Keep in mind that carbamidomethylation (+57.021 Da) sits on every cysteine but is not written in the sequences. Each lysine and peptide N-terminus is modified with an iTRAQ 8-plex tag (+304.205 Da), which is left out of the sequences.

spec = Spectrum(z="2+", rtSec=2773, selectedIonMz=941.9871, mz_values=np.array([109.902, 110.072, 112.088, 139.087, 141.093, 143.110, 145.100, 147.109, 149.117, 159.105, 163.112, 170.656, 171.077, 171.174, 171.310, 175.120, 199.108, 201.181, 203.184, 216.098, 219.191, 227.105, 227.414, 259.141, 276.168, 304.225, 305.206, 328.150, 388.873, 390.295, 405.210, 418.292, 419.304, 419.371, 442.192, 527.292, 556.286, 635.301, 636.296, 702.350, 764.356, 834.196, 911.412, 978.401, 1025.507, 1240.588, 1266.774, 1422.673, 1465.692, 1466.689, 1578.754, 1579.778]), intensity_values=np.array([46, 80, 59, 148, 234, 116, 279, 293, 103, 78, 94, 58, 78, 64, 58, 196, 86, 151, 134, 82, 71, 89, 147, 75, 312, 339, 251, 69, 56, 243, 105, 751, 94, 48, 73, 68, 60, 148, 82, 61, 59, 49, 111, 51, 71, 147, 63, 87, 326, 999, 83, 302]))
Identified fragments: 112.09 = immonium R-17, 175.12 = y1, 259.14 = y2-17, 276.17 = y2, 328.15 = internal-PET, 405.21 = y3, 442.19 = internal-PETN, 635.30 = y5, 702.35 = internal-PETNLF, 911.41 = y7, 1465.69 = y12
Candidate: LPETNLFETEETR
Conf.: almost certain
Other possibilities: none close
Mods: only the fixed ones; Chemical formula: C75[13C]7H131N20[15N]O29; Calculated mass: 1881.9627 Da; Bonds covered: 6 of 12; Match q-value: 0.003; Order not fixed by the main ion series: P2-L6, F7-E8, T9-E10

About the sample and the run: Biological source: Capra hircus. Conditions of this sample: strain: Anhui white goat; material: ovary; itraq mix: prepubertal and pubertal ovaries. The proteins underwent trypsin digestion. Which instrument? Q Exactive HF.